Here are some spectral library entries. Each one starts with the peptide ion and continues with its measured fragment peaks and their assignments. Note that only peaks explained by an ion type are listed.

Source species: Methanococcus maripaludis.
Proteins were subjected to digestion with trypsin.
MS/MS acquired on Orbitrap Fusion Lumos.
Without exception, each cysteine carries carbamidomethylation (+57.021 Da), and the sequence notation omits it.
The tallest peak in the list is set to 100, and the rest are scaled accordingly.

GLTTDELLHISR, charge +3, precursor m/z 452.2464
110.071	15	Imm-H
143.117	100	a2
171.112	15	b2
173.127	4	int(IS-28)
175.106	10	int(TT-28)
175.118	15	y1
185.091	8	int(TT-18)
201.122	4	int(IS)
203.102	8	int(TT)
215.138	5	int(LT)
217.081	15	int(TD)
223.154	6	int(LH-28)
245.076	13	int(DE)
251.149	13	int(LH)
254.149	13	b3-18
256.650	22	y4(2+)
262.150	23	y2
300.118	8	int(TTD-18)
313.191	5	y5(2+)
318.128	5	int(TTD)
346.123	11	int(TDE)
358.159	8	int(DEL)
364.232	4	int(LLH)
369.732	9	y6(2+)
375.234	36	y3
425.249	9	y7-18(2+)
434.252	7	y7(2+)
446.244	12	prec-18(3+)
447.170	5	int(TTDE)
459.206	5	int(TDEL)
491.768	20	y8(2+)
495.266	6	y4-17
512.292	71	y4
533.283	5	y9-18(2+)
542.287	16	y9(2+)
592.814	23	y10(2+)
625.375	48	y5
738.458	24	y6
867.497	20	y7
982.524	32	y8
1083.580	4	y9
P(correct): 99%

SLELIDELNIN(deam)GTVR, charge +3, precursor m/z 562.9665
173.128	81	a2
175.118	12	y1
183.112	4	b2-18
199.180	9	int(LI-28)
200.139	9	int(LN-28)
201.123	33	b2
215.138	15	int(LE-28)
217.081	5	int(DE-28)
225.123	3	int(LE-18)
227.175	3	int(LI)
228.134	6	int(LN)
229.118	6	int(ID)
243.133	13	int(LE)
245.076	15	int(DE)
274.187	3	y2
312.155	5	b3-18
330.166	33	b3
342.201	3	int(LID)
356.217	6	int(LEL)
358.161	12	int(IDE)
375.234	4	y3
425.239	8	b4-18
432.256	41	y4
443.249	20	b4
471.245	6	int(ELID)
529.272	4	y5-18
530.260	11	y5-17
538.322	3	b5-18
547.282	100	y5
556.333	6	b5
660.366	25	y6
671.355	7	b6
757.384	10	y7-17
774.408	23	y7
782.393	4	b7-18
800.401	7	b7
870.465	4	y8-17
887.491	5	y8
1016.527	3	y9
1114.538	3	y10-17
1131.556	6	y10
P(correct): 99%

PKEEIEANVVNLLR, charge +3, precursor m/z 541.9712
175.118	23	y1
186.087	6	int(AN)
200.139	9	int(NL-28)
214.117	8	int(NV)
226.154	8	b2
228.133	6	int(NL)
271.174	6	y2-17
288.203	6	y2
401.287	12	y3
447.712	10	b8-17(2+)
456.228	7	b8(2+)
484.237	6	b4
497.250	11	b9-17(2+)
498.302	7	y4-17
505.760	9	b9(2+)
515.329	100	y4
597.330	6	b5
614.397	90	y5
713.467	23	y6
726.361	12	b6
797.403	13	b7
827.505	14	y7
911.445	37	b8
1010.511	17	b9
P(correct): 99%

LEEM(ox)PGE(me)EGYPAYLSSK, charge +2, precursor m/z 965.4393
129.101	8	y1-18
136.075	7	Imm-Y
147.112	9	y1
155.080	8	int(PG)
169.096	7	int(PA)
215.138	21	a2
216.133	5	y2-18
234.144	13	y2
243.133	39	b2
277.084	31	int(EM(ox))
321.176	28	y3
330.127	5	int(GE(me)E)
332.159	14	int(YPA)
372.175	43	b3
388.116	9	int(EEM(ox)-18)
406.123	8	int(EEM(ox))
427.178	6	int(PGE(me)E)
434.260	25	y4
445.244	9	int(PAYL)
484.200	6	int(PGE(me)EG)
519.211	21	b4
532.271	6	int(PAYLS)
597.322	10	y5
706.336	26	y13(2+)
765.412	100	y7
779.862	6	y14(2+)
928.481	9	y8
933.435	14	prec-64(2+)
985.498	32	y9
1114.534	20	y10
1165.461	8	b10
1257.590	9	y11
1314.621	11	y12
1393.671	7	y13-18
1411.669	92	y13
P(correct): 90%